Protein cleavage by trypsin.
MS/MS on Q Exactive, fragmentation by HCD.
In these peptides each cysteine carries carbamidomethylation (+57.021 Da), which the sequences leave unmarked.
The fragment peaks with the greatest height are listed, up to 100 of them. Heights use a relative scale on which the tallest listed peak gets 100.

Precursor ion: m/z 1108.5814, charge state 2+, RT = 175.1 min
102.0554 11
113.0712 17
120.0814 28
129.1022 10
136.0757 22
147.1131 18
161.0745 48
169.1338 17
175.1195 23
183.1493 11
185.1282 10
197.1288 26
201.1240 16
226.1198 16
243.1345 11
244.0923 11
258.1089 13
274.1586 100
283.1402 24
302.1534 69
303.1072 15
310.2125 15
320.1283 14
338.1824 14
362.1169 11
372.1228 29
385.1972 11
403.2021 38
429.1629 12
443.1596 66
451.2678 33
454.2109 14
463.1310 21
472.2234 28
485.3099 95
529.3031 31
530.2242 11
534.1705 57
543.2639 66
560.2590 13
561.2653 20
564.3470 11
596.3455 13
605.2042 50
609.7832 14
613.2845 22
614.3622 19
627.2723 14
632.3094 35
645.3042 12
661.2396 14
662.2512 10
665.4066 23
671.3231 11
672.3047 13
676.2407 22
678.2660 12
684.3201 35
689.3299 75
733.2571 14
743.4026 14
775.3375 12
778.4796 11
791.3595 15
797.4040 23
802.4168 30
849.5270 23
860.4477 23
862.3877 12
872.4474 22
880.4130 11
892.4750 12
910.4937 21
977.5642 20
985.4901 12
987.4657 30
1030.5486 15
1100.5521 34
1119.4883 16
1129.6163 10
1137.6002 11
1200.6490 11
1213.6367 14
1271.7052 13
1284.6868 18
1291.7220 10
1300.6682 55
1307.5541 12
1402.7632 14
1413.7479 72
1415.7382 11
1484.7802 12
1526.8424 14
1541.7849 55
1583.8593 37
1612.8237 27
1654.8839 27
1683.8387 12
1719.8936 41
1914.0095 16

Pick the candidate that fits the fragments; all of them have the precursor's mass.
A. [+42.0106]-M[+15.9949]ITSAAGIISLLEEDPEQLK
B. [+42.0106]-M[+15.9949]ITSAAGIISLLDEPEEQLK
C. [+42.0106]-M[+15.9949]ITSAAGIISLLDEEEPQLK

The answer is C.

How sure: 0.90
Fragment annotation: 147.11 y(1)+, 485.31 y(4)+, 614.36 y(5)+, 743.40 y(6)+, 872.45 y(7)+, 987.47 y(8)+, 1100.55 y(9)+, 1213.64 y(10)+, 1300.67 y(11)+, 1413.75 y(12)+, 1526.84 y(13)+, 1583.86 y(14)+, 1654.88 y(15)+, 1914.01 y(18)+, 129.10 y(1)-H2O+, 596.35 y(5)-H2O+, 672.30 b(7)-H2O+, 102.06 Imm-E